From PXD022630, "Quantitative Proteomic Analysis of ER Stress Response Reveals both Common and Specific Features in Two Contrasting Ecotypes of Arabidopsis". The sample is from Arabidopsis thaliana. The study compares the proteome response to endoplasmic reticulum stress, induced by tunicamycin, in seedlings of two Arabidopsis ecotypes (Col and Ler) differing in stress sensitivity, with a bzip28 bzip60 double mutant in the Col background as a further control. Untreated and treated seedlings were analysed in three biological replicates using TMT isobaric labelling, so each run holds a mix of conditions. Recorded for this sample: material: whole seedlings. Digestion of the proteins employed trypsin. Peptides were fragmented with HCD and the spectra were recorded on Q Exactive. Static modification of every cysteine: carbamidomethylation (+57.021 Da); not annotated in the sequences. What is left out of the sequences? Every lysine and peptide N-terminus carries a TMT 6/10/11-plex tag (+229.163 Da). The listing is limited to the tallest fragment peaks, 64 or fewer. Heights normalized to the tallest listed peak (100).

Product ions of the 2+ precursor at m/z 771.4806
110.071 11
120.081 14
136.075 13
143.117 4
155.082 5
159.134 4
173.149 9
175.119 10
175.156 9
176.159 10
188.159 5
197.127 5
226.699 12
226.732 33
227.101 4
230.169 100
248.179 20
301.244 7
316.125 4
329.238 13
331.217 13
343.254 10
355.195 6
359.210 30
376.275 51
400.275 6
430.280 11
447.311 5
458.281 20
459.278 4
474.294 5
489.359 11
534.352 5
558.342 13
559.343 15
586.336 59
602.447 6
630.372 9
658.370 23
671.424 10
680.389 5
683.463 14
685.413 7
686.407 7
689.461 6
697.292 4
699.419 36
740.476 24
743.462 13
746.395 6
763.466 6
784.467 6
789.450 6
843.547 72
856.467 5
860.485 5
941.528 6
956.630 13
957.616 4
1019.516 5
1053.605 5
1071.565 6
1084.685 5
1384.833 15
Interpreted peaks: intact tag at 230.169, y6 at 843.547, b3 at 586.336, y1 at 376.275, b4 at 699.419, b1 at 359.210, b2 at 458.281, a3 at 558.342, y7 at 956.630, a1 at 331.217, a2 at 430.280, y2 at 489.359, a4 at 671.424, internal LPGS at 355.195, y3 at 602.447, y8 at 1084.685, internal PG at 155.082, b8 at 1053.605, b2 iso1 at 459.278
Plausible peptides:
1. EVQLPGSLLK | favoured, 65%
2. EVQIPGSLLK | outside chance, 35%